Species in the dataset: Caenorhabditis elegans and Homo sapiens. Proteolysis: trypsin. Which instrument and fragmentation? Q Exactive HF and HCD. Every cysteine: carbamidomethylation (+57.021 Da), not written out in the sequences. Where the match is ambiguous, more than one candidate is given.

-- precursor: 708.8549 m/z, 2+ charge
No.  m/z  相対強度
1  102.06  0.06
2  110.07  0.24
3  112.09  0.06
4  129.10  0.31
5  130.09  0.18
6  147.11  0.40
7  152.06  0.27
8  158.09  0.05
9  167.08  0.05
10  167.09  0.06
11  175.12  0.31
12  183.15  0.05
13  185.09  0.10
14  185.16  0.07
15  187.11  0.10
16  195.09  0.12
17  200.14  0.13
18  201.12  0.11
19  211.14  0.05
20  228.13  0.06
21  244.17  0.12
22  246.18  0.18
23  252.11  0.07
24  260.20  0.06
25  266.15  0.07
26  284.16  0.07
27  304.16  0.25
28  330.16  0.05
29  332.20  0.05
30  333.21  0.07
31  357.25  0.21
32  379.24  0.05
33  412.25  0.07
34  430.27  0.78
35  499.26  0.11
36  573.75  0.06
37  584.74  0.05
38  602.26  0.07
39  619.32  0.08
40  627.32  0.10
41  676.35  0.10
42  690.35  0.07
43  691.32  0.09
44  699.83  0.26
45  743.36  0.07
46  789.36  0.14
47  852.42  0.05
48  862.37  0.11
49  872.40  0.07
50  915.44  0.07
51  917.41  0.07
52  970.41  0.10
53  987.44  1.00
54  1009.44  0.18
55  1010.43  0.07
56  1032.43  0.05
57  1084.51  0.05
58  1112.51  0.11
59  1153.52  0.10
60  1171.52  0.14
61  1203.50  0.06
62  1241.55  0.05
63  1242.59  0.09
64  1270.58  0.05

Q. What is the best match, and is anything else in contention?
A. RSEQLEEDPSVK - 99%

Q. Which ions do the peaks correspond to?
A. 147.11: y1, 246.18: y2, 333.21: y3, 430.27: y4, 743.36: b6, 872.40: b7, 987.44: b8, 1084.51: b9, 1171.52: b10, 1270.58: b11, 129.10: y1-H2O, 130.09: y1-NH3, 412.25: y4-H2O, 1242.59: y11-H2O, 970.41: b8-NH3, 1153.52: b10-H2O, 266.15: PSV-H2O internal, 284.16: PSV internal, 102.06: E immonium, 112.09: R-NH3 immonium

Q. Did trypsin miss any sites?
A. It contains 1, located after R1.

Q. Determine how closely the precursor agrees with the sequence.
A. Theory gives m/z 708.8519; the error is then +4.2 ppm.

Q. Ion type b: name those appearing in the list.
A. b6, b7, b8, b9, b10 and b11.